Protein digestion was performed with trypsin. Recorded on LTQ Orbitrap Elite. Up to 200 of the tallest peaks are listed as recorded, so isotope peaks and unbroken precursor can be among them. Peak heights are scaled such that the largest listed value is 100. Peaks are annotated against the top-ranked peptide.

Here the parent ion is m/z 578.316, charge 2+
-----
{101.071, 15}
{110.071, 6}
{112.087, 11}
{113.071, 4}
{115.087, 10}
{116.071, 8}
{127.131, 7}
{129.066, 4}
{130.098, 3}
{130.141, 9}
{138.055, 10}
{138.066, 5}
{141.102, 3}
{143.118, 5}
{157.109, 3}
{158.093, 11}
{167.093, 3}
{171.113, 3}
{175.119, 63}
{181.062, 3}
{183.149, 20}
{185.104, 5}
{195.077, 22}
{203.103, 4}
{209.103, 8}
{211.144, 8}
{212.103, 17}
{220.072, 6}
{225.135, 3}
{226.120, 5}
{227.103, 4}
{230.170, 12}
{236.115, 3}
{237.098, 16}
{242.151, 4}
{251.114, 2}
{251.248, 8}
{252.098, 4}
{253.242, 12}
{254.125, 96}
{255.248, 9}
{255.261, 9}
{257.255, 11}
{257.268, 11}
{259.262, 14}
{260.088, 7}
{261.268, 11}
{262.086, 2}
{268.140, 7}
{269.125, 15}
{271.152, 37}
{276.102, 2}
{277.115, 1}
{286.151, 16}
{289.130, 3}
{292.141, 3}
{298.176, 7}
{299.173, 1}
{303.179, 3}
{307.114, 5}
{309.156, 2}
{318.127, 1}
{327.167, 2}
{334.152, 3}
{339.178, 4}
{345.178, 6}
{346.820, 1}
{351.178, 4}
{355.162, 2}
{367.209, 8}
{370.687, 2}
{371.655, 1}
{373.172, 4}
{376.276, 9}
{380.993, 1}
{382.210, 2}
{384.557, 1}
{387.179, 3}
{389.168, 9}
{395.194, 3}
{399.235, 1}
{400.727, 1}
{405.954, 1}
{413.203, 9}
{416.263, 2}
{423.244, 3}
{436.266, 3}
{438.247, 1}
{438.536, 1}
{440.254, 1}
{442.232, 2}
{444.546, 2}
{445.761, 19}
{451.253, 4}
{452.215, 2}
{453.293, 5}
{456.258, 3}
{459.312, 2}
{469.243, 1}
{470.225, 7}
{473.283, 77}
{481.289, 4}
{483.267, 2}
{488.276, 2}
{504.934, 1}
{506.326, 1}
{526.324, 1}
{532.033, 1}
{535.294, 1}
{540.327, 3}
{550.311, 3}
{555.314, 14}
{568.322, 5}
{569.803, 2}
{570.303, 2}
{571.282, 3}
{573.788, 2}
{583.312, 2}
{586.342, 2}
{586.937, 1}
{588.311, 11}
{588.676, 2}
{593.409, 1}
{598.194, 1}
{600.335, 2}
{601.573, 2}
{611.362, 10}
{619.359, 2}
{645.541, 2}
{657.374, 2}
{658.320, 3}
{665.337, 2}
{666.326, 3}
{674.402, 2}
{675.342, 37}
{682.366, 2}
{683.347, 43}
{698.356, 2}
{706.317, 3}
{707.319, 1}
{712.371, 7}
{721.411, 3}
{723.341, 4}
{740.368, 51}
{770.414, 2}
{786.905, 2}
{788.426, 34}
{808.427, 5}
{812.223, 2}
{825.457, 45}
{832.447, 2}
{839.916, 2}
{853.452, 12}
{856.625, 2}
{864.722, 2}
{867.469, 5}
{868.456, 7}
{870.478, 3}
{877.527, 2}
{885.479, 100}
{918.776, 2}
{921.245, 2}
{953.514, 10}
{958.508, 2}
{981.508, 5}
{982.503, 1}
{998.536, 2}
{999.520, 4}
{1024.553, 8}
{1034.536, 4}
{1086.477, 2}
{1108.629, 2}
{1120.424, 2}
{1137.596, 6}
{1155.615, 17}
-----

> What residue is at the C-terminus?
Arginine (R).

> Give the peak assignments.
175.119 = y1 +R; 303.179 = y2 +Q; 416.263 = y3 +L; 473.283 = y4 +G; 588.311 = y5 +D; 675.342 = y6 +S; 788.426 = y7 +L; 885.479 = y8 +P; 271.152 = b2 +NR; 481.289 = b4 +PL; 568.322 = b5 +S; 683.347 = b6 +D; 740.368 = b7 +G; 370.687 = b7++; 853.452 = b8 +L; 981.508 = b9 +Q; 157.109 = y1-H2O; 158.093 = y1-NH3; 286.151 = y2-NH3; 399.235 = y3-NH3; 456.258 = y4-NH3; 570.303 = y5-H2O; 571.282 = y5-NH3; 658.320 = y6-NH3; 770.414 = y7-H2O; 867.469 = y8-H2O; 868.456 = y8-NH3; 1024.553 = y9-NH3; 254.125 = b2-NH3; 351.178 = b3-NH3; 550.311 = b5-H2O; 665.337 = b6-H2O; 666.326 = b6-NH3; 723.341 = b7-NH3; 453.293 = a4; 540.327 = a5; 712.371 = a7; 825.457 = a8; 953.514 = a9; 569.803 = precursor-NH3++; 143.118 = GL-CO internal; 171.113 = GL internal; 183.149 = PL-CO internal; 211.144 = PL internal; 242.151 = LQ internal; 260.088 = SDG internal; 298.176 = PLS internal; 299.173 = GLQ internal; 373.172 = LSDG internal; 413.203 = PLSD internal; 470.225 = PLSDG internal; 583.312 = PLSDGL internal; 101.071 = immonium Q; 112.087 = immonium R-NH3; 127.131 = reporter; 130.141 = reporter; 982.503 = b9 13C

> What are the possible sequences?
NRPLSDGLQR (0.99)